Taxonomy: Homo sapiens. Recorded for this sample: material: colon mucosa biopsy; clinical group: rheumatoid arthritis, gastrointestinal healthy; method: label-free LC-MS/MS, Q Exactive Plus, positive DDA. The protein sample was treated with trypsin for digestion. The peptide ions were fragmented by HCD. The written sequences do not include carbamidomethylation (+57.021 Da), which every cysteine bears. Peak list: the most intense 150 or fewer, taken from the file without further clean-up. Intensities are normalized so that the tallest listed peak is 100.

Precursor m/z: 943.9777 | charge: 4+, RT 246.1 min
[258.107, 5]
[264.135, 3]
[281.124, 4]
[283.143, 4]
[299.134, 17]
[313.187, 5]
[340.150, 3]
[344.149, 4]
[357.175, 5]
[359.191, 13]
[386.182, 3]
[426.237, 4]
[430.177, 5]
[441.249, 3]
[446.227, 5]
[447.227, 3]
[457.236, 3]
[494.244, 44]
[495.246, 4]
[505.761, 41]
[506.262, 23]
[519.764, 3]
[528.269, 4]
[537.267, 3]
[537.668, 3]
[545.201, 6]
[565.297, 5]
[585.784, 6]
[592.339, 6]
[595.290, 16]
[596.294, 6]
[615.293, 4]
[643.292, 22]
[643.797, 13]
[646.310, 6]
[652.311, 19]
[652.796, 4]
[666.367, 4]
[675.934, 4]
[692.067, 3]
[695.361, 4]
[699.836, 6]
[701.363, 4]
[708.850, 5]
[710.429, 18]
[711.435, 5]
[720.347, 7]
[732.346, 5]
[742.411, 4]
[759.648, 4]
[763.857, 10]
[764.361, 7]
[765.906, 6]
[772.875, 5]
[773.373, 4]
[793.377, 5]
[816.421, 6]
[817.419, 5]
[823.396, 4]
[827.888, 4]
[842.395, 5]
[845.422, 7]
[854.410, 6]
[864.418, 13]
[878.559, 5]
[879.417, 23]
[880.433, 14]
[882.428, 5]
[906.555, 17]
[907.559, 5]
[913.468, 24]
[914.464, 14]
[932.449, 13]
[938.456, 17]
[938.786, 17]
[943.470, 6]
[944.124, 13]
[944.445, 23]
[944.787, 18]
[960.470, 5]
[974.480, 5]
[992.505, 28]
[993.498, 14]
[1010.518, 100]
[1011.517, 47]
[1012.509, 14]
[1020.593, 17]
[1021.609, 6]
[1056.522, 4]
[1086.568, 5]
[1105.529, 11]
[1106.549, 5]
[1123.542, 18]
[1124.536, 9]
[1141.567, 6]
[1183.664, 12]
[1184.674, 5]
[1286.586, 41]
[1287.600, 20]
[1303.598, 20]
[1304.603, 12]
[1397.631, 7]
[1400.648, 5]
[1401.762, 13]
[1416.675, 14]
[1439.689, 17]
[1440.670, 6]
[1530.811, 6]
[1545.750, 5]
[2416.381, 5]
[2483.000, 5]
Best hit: LVLNRNPVNYFAEVEQIAFDPSNMPPGIEASPDK picked at isotope +1 [strong, 90%]
Modified residues: none
Calculated monoisotopic mass: 3770.8614 Da
From protein: Catalase (CAT, P04040)
Residues: 316-349
Species: Homo sapiens
Measured neutral mass: 3771.882 Da (M+1 peak)
Fragment assignments: internal EQ = 258.11; internal PSN-H2O = 281.12; internal PSN = 299.13; internal QIA = 313.19; internal VEQ = 357.18; y3 = 359.19; internal PSNM = 430.18; y4 = 446.23; internal FAEV = 447.23; y9^2 = 457.24; y10^2 = 505.76; y10^2 M+1 = 506.26; internal PPGIEA = 565.30; b10^2 = 592.34; y6 = 646.31; b6 = 710.43; b6 M+1 = 711.44; y14^2 = 720.35; b13^2 = 765.91; y8 = 816.42; y8 M+1 = 817.42; y16-H2O^2 = 842.40; a8 = 878.56; b8 = 906.56; b8 M+1 = 907.56; y9 = 913.47; y9 M+1 = 914.46; y10-H2O = 992.51; y10 = 1010.52; y10 M+1 = 1011.52; b9 = 1020.59; y11-H2O = 1123.54; y11-H2O M+1 = 1124.54; y11 = 1141.57; b10 = 1183.66; b10 M+1 = 1184.67; y24-NH3^2 = 1286.59; b12 = 1401.76; y14 = 1439.69; b13 = 1530.81